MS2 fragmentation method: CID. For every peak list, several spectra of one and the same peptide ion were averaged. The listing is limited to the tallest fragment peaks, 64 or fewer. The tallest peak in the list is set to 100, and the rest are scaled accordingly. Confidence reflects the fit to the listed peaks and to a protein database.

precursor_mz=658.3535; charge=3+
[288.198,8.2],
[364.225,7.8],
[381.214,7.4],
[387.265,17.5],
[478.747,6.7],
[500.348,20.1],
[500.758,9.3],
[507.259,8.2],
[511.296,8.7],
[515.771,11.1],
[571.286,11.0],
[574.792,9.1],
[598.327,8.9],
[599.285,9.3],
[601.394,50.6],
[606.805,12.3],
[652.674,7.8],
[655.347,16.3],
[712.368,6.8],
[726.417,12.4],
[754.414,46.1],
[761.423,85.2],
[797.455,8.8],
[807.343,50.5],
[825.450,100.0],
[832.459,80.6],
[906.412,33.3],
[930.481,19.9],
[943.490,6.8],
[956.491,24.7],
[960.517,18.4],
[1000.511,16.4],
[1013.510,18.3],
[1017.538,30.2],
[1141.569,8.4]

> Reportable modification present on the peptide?
Yes. Reportable: carbamidomethylation on C13.

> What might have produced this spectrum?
{"LIHFSGVAMGQAC[Carbamidomethyl]TIVLR": "near certain"}

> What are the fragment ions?
y2	288.20
b3	364.23
y6^2	381.21
y3	387.27
b9^2	478.75
y4	500.35
y9-NH3^2	500.76
b10^2	507.26
b4	511.30
b11^2	571.29
y10^2	574.79
b5	598.33
y5	601.39
b12^2	606.81
parent-NH3^3	652.67
b6	655.35
a7	726.42
b7	754.41
y6	761.42
a8	797.46
b8	825.45
y7	832.46
y8-NH3	943.49
b9	956.49
y8	960.52
y9-NH3	1000.51
b10	1013.51
y9	1017.54
b11	1141.57

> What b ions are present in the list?
b3, b4, b5, b6, b7, b8, b9, b10, b11 and b12.

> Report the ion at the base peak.
Identity of m/z 825.450: b8 - the first 8 residues (LIHFSGVA), charge 1+.

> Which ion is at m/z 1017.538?
The ion y9 accounts for m/z 1017.538: the last 9 residues (GQACTIVLR), charge 1+.

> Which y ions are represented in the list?
y2, y3, y4, y5, y6, y7, y8, y9 and y10.